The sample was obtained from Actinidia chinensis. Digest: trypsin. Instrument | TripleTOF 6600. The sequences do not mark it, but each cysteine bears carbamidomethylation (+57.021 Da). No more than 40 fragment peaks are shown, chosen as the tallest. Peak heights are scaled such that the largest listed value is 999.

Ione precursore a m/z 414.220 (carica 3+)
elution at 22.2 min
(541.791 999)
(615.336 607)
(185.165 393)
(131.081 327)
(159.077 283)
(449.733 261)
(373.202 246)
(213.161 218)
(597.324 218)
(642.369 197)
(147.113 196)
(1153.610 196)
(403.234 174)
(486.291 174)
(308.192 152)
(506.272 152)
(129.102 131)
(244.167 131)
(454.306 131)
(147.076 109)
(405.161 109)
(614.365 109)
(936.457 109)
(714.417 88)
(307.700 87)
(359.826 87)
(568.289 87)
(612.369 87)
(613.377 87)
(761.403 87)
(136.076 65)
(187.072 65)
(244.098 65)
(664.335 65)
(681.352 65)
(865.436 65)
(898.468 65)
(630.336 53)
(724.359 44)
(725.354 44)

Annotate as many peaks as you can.
y1-H2O	129.102
a2	131.081
y1	147.113
b2	159.077
y4	403.234
y8++	449.733
y9++	506.272
y10++	541.791
b7	725.354
y7	761.403
y8	898.468
y11	1153.610

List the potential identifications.
SAALHMNINAAK [confident, 99%]